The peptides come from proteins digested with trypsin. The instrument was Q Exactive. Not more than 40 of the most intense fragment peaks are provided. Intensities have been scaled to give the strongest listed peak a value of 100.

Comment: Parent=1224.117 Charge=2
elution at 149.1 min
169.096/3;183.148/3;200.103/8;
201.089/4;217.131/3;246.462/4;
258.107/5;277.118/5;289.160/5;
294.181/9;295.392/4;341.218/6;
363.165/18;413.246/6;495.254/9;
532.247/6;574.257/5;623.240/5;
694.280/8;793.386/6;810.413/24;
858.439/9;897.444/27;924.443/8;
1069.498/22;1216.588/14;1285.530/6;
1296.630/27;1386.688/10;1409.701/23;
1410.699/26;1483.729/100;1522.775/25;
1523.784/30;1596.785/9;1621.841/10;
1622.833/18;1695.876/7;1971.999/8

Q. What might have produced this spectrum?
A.
1. AQYIFEVLPGLGWDNLVNENR (very high)

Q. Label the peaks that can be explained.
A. 1483.729 y(13) | 363.165 b(3) | 1216.588 y(10) | 1386.688 y(12) | 858.439 y(7) | 1596.785 y(14) | 1971.999 y(17) | 200.103 b(2) | 1695.876 y(15) | 532.247 y(4) | 289.160 y(2)
Likely also present: AEGFSGYLVIINLGDSPFASNFK, 2+, precursor 1223.62. Ions: 201.089 b(2) | 258.107 b(3) | 294.181 y(2) | 495.254 y(4) | 810.413 y(7) | 897.444 y(8) | 924.443 b(9) | 1069.498 y(10) | 1409.701 y(13)